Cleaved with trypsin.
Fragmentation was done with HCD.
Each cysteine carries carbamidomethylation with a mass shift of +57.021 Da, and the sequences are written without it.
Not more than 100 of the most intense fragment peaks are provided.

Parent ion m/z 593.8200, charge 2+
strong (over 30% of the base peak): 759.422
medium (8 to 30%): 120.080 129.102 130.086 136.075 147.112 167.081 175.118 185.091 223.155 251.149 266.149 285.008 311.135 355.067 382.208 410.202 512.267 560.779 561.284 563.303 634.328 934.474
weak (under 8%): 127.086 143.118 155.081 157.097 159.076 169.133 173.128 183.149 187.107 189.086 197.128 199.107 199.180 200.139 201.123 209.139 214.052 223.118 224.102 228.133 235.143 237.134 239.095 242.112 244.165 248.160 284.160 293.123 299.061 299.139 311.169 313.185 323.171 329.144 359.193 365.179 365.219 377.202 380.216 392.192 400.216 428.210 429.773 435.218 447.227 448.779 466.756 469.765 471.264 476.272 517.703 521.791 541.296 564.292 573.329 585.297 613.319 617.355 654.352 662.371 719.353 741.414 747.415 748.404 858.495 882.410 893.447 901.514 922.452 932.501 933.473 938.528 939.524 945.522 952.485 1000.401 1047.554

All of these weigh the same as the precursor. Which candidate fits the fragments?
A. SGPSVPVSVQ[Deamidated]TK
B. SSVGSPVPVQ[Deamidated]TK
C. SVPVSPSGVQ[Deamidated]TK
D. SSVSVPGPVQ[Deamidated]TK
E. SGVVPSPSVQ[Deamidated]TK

Candidate A: SGPSVPVSVQ[Deamidated]TK.

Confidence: 0.99
Ions assigned: 129.10 (y1-H2O+), 130.09 (y1-NH3+), 147.11 (y1+), 224.10 (b3-H2O+), 242.11 (b3+), 248.16 (y2+), 266.15 (internal-PSV-H2O), 284.16 (internal-PSV), 311.14 (b4-H2O+), 323.17 (y6-NH3++), 329.14 (b4+), 359.19 (y3-H2O+), 377.20 (y3+), 380.22 (y7++), 400.22 (a5+), 410.20 (b5-H2O+), 428.21 (b5+), 476.27 (y4+), 512.27 (internal-PVSVQ[Deamidated]), 521.79 (y10++), 541.30 (y11-H2O++), 563.30 (y5+), 613.32 (internal-PVSVQ[Deamidated]T), 662.37 (y6+), 741.41 (y7-H2O+), 759.42 (y7+), 858.50 (y8+), 922.45 (b10-NH3+), 945.52 (y9+)